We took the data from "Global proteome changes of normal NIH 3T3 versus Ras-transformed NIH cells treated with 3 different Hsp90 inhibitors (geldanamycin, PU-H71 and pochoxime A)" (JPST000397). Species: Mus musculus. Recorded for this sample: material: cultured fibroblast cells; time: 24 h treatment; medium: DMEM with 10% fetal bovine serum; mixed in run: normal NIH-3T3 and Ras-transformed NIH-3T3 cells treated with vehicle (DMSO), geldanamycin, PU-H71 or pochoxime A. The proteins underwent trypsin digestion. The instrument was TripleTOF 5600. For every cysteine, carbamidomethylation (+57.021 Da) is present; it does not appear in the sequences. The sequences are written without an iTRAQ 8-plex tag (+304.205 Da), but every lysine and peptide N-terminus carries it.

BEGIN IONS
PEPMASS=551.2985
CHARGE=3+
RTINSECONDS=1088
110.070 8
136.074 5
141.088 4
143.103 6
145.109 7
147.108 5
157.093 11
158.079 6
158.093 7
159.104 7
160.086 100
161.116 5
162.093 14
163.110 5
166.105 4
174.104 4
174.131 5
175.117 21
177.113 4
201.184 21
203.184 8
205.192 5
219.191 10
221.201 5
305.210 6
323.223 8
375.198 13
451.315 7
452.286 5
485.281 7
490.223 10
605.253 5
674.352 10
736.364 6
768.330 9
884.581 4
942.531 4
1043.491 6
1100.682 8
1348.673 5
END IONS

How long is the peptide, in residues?
8 residues long.

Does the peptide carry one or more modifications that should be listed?
No, nothing to report.

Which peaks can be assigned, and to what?
y1 +R	175.117
y3 +AE	375.198
y4 +D	490.223
y5 +D	605.253
y6 +Y	768.330
b1 +F	452.286
b2 +K	884.581
y1-NH3	158.093
imm Y	136.074
intact tag	305.210

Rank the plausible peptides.
FKYDDAER (0.99)

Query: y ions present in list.
y1, y3, y4, y5 and y6.

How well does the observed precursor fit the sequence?
The mass error is -5.5 ppm, as the calculated m/z is 551.3015.

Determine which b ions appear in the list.
b1 and b2.

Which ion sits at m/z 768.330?
m/z 768.330, ion y6, the last 6 residues (YDDAER), charge 1+.